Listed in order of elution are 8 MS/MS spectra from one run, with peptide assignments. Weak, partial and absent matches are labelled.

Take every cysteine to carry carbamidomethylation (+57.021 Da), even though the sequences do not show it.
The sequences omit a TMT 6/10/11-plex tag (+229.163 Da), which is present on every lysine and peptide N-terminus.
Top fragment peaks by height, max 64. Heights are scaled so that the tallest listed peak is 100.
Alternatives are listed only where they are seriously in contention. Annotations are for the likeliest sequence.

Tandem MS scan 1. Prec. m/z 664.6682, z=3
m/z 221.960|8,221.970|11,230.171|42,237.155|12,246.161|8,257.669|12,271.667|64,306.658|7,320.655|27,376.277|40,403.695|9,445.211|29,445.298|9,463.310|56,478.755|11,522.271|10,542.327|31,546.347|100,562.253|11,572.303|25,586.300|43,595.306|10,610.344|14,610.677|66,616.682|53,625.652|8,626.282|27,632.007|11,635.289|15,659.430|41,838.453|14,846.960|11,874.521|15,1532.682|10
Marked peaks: whole tag = 230.17, b2^2 = 237.16, b3-98^2 = 271.67, b3^2 = 320.66, y1 = 376.28, b5-18^2 = 403.70, y2-18 = 445.30, y2 = 463.31, b7-98^2 = 478.76, b8-98^2 = 522.27, b3-98 = 542.33, y3-64 = 546.35, b8-18^2 = 562.25, b9-98^2 = 586.30, y3 = 610.34, b9-18^2 = 626.28, precursor-98^3 = 632.01, b9^2 = 635.29, y4-64 = 659.43, y6-64 = 874.52
Proposed peptide: SRS(ph)PSTESQLM(ox)SK (95%)
Error: +1.4 ppm | Taxon: Mus musculus

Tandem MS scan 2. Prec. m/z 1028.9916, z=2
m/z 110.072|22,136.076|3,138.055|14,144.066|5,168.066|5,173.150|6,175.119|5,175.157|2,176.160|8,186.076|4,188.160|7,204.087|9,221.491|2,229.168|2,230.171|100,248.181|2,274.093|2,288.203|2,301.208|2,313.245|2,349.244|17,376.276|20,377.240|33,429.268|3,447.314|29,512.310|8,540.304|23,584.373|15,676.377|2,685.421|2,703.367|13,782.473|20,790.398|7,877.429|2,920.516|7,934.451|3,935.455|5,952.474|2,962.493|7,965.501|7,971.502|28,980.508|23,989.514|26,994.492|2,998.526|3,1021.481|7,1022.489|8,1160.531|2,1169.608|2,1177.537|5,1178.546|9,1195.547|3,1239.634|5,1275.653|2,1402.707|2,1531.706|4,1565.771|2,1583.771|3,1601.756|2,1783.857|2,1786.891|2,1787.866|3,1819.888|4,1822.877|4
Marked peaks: imm. H = 110.07, imm. Y = 136.08, whole tag = 230.17, a1 = 349.24, y1 = 376.28, b1 = 377.24, y2 = 447.31, a2 = 512.31, b2 = 540.30, y3 = 584.37, y4 = 685.42, b3 = 703.37, y5 = 782.47, b4 = 790.40, b5 = 877.43, b6 = 934.45, b7 = 1021.48, b7 isotope = 1022.49, y10-98 = 1169.61, b9-98 = 1177.54
Proposed peptide: FYYSSGSSS(ph)PTHAK (85%) or FYYSSGSS(ph)SPTHAK (10%)
Too few site-determining ions to place the modification firmly.
Error: -1.1 ppm | Taxon: Mus musculus

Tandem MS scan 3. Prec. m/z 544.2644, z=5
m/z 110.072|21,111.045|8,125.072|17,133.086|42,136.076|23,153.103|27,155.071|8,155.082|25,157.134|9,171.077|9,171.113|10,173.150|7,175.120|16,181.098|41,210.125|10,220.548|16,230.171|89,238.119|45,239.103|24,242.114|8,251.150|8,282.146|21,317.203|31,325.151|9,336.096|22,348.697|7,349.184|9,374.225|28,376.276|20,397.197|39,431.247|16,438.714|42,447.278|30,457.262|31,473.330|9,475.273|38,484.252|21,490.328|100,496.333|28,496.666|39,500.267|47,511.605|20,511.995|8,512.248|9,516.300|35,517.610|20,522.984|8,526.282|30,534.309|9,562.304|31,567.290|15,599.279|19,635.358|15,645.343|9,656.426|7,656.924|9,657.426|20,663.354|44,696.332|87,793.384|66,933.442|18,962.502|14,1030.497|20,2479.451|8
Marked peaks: imm. Y = 136.08, y1 = 175.12, whole tag = 230.17, internal-PGS = 242.11, internal-PPS = 282.15, b1 = 317.20, internal-PGT(ph) = 336.10, y3 = 349.18, b2 = 374.23, y7^2 = 397.20, y8-98^2 = 438.71, a3 = 447.28, b3-18 = 457.26, b3 = 475.27, y4 = 512.25, a4 = 534.31, b4 = 562.30, y5 = 599.28, a5 = 635.36, b5-18 = 645.34, b5 = 663.35, y6 = 696.33, y7 = 793.38, y9-98 = 933.44, b8 = 962.50, y10-98 = 1030.50
Proposed peptide: SGTSTPTTPGSTAITPGT(ph)PPSYSSR (98%)
Error: +2.2 ppm | Taxon: Mus musculus

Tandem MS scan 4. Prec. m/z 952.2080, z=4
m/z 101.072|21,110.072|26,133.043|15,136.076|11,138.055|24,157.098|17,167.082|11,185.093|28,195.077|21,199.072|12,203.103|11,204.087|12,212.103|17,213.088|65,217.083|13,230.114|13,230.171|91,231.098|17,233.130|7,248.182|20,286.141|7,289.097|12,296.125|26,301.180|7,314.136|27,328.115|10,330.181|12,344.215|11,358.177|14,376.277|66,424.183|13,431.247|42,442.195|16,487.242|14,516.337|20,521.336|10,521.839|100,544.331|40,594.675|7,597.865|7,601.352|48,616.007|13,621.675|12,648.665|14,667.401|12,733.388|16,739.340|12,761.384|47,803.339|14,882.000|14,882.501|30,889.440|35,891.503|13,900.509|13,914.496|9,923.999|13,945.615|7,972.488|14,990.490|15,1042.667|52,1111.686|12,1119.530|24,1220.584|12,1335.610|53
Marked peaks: imm. Q = 101.07, imm. C(cam) = 133.04, imm. Y = 136.08, internal-SP-28 = 157.10, internal-SP-18 = 167.08, internal-SP = 185.09, internal-TD-18 = 199.07, internal-TE-28 = 203.10, internal-QT-18 = 212.10, internal-DP = 213.09, internal-TD = 217.08, internal-QT = 230.11, whole tag = 230.17, internal-TE = 231.10, internal-CQ = 289.10, internal-TDP-18 = 296.13, internal-TDP = 314.14, internal-DPD = 328.12, b2 = 344.22, internal-PPY = 358.18, y1 = 376.28, b3 = 431.25, internal-PDTQ = 442.20, a4 = 516.34, y5^2 = 521.84, b4 = 544.33, b5 = 601.35, internal-PPKD = 667.40, a6 = 733.39, b6 = 761.38, b7 = 889.44, y4 = 945.62, b8-18 = 972.49, b8 = 990.49, y5 = 1042.67, y6-98 = 1111.69, b9 = 1119.53, b10 = 1220.58, b11 = 1335.61
Proposed peptide: GGSLGCQTETDPDTQSPPYM(ox)GATS(ph)PPKDK (60%) or GGSLGCQTETDPDTQS(ph)PPYM(ox)GATSPPKDK (30%)
Too few site-determining ions to place the modification firmly.
Taxon: Mus musculus

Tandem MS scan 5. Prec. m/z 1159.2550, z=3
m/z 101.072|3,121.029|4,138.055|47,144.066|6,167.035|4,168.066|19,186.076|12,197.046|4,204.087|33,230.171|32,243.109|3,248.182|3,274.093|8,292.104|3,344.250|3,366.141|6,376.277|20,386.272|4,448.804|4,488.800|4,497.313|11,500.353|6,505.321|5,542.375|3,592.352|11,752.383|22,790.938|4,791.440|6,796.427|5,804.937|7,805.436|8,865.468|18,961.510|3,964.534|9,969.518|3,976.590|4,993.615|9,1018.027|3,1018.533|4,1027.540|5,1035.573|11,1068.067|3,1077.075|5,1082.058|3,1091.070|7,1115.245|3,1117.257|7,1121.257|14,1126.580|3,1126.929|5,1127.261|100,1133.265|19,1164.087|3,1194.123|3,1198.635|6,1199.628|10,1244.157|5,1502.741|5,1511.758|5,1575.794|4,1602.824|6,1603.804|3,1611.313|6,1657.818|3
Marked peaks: imm. Q = 101.07, whole tag = 230.17, y1 = 376.28, b1 = 386.27, b7-98^2 = 497.31, y2 = 505.32, b2 = 542.38, y3 = 592.35, y4 = 752.38, b13-98^2 = 804.94, b13-98^2 isotope = 805.44, y5 = 865.47, y6 = 964.53, b16-98^2 = 969.52, b7-98 = 993.62, y7 = 1035.57, y8 = 1198.64
Proposed peptide: RRPVSVS(ph)PSSSQEISENQYAVICSEK (90%) or RRPVS(ph)VSPSSSQEISENQYAVICSEK (5%)
Too few site-determining ions to place the modification firmly.
Error: +6.1 ppm | Taxon: Mus musculus

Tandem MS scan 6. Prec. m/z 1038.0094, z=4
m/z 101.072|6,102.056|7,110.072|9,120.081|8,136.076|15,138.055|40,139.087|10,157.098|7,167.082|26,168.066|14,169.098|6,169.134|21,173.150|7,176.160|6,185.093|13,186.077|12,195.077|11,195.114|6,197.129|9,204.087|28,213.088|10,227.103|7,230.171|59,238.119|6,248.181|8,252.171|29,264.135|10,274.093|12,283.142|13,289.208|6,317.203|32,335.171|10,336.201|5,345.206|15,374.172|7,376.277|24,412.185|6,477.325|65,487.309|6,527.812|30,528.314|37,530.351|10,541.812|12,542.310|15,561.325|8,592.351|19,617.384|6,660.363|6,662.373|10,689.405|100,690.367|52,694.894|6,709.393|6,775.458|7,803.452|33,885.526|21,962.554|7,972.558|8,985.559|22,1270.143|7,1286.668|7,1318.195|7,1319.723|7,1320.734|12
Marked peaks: imm. Q = 101.07, imm. E = 102.06, imm. F = 120.08, internal-PS-28 = 157.10, internal-PS-18 = 167.08, internal-PA = 169.10, internal-VP-28 = 169.13, internal-PS = 185.09, internal-PP = 195.11, internal-VP = 197.13, internal-PD = 213.09, internal-PE = 227.10, whole tag = 230.17, internal-PGQ = 283.14, a1 = 289.21, b1 = 317.20, y4-18^2 = 336.20, y4^2 = 345.21, internal-PFE = 374.17, y1 = 376.28, internal-PGQE = 412.19, y2 = 477.33, b3 = 561.33, y3 = 592.35, a4 = 662.37, y4 = 689.41, b4 = 690.37, a5 = 775.46, b5 = 803.45, y6 = 885.53, y7 = 972.56, b7-98 = 985.56
Proposed peptide: SPFEIIS(ph)PPAS(ph)PPEMTGQRVPSAPGQESPVPDTK (70%) or SPFEIIS(ph)PPASPPEMTGQRVPS(ph)APGQESPVPDTK (10%) or SPFEIIS(ph)PPASPPEMT(ph)GQRVPSAPGQESPVPDTK (5%)
Too few site-determining ions to place the modification firmly.
Taxon: Mus musculus

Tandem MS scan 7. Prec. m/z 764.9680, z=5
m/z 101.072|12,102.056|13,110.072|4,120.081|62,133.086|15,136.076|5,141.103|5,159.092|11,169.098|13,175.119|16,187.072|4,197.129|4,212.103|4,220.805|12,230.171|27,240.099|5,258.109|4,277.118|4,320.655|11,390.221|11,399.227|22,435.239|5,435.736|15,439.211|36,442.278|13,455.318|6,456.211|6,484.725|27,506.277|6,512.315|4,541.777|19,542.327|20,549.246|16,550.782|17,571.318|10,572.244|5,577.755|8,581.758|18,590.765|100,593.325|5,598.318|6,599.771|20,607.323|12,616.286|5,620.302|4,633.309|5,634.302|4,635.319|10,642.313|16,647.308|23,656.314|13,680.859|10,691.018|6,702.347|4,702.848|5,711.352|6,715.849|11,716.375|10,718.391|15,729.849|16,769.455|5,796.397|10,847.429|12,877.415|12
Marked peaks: imm. Q = 101.07, imm. E = 102.06, imm. F = 120.08, imm. W = 159.09, y1 = 175.12, whole tag = 230.17, internal-AGE-18 = 240.10, internal-AGE = 258.11, b3^2 = 320.66, y3 = 435.24, b6-98^2 = 439.21, y4-64 = 442.28, y4 = 506.28, b3-98 = 542.33, y5-64 = 571.32, b8^2 = 572.24, b10-98^2 = 616.29, y5 = 635.32, y6-64 = 718.39, internal-PKWQ = 769.46, y7-64 = 847.43, b6-98 = 877.42
Proposed peptide: SRS(ph)PGT(ph)PAGEGSGSPPKWQIGEQEFEALM(ox)R (70%) or S(ph)RSPGT(ph)PAGEGSGSPPKWQIGEQEFEALM(ox)R (20%)
Too few site-determining ions to place the modification firmly.
Taxon: Mus musculus

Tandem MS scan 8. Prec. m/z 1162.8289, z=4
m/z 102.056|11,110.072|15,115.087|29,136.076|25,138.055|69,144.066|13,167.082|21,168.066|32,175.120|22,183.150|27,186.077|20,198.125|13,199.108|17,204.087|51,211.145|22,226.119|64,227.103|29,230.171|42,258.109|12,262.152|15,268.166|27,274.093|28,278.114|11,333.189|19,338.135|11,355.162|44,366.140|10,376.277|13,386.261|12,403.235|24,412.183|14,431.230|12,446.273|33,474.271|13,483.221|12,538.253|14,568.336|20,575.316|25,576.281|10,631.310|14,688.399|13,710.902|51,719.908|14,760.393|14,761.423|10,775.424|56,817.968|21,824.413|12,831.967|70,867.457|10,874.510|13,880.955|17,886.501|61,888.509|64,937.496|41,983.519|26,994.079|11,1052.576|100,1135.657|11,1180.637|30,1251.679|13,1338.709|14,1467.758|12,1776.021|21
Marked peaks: imm. E = 102.06, imm. H = 110.07, imm. Y = 136.08, y1 = 175.12, internal-LP-28 = 183.15, internal-PQ-28 = 198.13, internal-PT = 199.11, internal-LP = 211.15, internal-PQ = 226.12, internal-EP = 227.10, whole tag = 230.17, internal-QE = 258.11, y2 = 262.15, internal-PLG = 268.17, y3 = 333.19, internal-EPQ = 355.16, b2 = 386.26, internal-PQEG = 412.18, internal-PLGY = 431.23, y4 = 446.27, internal-PQEGA = 483.22, b7-98^2 = 568.34, y5 = 575.32, internal-PLGYAE = 631.31, y6 = 688.40, b10-98^2 = 710.90, b11-98^2 = 775.42, b11^2 = 824.41, b12-98^2 = 831.97, b12^2 = 880.96, y8 = 886.50, b13-98^2 = 888.51, b13^2 = 937.50, y10-98 = 1052.58, b7-98 = 1135.66, y12-98 = 1180.64, y13-98 = 1251.68, y14-98 = 1338.71, b13-98 = 1776.02
Proposed peptide: GVHKEGS(ph)LGDELLPLGYAEPEPQEGASAGAPS(ph)PTLELASR (90%)
Error: +6.7 ppm | Taxon: Mus musculus

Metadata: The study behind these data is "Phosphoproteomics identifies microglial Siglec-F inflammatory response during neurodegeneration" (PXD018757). The sample is from Mus musculus. Urea lysis, trypsin digestion, TMT 6/10-plex labelling, pTyr IP plus IMAC, pSer/pThr motif IP, high-pH fractionation, Fe-NTA; nanoLC-MS/MS on Q Exactive Plus/HF-X Orbitrap, HCD. The sample: method: TMT labelled, phosphopeptide enrichment, LC-MS/MS. Proteins were proteolysed with trypsin. The peptide ions were fragmented by HCD.